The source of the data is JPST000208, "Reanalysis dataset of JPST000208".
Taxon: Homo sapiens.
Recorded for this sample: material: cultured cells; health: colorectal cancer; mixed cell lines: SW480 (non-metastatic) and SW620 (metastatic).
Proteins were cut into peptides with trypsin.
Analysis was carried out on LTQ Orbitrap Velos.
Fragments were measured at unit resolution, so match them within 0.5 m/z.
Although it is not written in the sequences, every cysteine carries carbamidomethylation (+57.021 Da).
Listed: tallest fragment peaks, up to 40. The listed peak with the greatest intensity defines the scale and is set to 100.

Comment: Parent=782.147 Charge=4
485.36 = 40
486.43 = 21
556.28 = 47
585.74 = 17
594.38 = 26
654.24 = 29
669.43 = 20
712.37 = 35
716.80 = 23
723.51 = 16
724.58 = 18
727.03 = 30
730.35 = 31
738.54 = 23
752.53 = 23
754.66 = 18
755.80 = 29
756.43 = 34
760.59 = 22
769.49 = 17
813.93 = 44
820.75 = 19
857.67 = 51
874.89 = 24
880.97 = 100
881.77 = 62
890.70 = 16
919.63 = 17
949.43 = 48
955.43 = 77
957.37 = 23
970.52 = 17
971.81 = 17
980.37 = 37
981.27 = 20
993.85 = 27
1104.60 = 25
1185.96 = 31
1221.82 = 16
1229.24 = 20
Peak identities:
m/z 485.36: y4
m/z 556.28: y5
m/z 669.43: y6
m/z 756.43: y7
m/z 919.63: y8
m/z 723.51: y18^3+
m/z 955.43: y26^3+
m/z 594.38: b12^2+
m/z 980.37: b18^2+
m/z 654.24: b18^3+
m/z 1185.96: b21^2+
m/z 1229.24: b22^2+
m/z 857.67: b23^3+
m/z 738.54: y7-18
What it could be:
- YVSHGATGKGNDQVRFELSCYSLAPQIK (confidence 0.90)
Modifications: only the fixed ones | Chemical formula: C137H213N39O43S | Calculated mass: 3124.5400 Da | Share of listed intensity explained: 39% | Bonds covered: 9 of 27 | Protein: Argininosuccinate synthase (ASS1, P00966) | Location: 113-140 | Measured neutral mass: 3124.559 Da | Stretches of unproven order: Y1-V2, S3-G10, N11-D12, Q13-L18, S19-C20, P25-K28